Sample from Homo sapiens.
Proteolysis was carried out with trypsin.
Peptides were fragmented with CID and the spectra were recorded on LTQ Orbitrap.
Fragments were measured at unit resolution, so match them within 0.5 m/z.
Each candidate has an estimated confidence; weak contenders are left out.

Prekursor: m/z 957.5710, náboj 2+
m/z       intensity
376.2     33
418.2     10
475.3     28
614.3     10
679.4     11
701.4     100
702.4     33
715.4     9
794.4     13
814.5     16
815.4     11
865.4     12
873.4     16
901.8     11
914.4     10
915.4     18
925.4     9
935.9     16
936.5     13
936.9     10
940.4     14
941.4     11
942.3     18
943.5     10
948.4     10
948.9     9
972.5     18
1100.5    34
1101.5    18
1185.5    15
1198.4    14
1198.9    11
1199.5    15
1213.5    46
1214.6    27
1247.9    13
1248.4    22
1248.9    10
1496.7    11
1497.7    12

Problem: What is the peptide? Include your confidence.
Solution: (tmt)-STPVTSAVQIPEVK(tmt) (0.99)

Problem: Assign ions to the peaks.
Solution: y(1) = 376.2 | b(2) = 418.2 | y(2) = 475.3 | b(4) = 614.3 | y(4) = 701.4 | y(4) 13C = 702.4 | b(5) = 715.4 | y(5) = 814.5 | b(7) = 873.4 | y(6)-17 = 925.4 | y(6) = 942.3 | y(6) 13C = 943.5 | precursor-18^2+ = 948.4 | b(8) = 972.5 | b(9) = 1100.5 | b(9) 13C = 1101.5 | y(9) = 1199.5 | b(10) = 1213.5 | b(10) 13C = 1214.6 | y(12) = 1496.7 | y(12) 13C = 1497.7

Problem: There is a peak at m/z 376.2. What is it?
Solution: At m/z 376.2 the ion is y(1), which denotes the last residue (K), charge 1+.

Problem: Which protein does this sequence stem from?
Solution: Zinc finger RNA-binding protein (ZFR, Q96KR1), residues 528 to 541.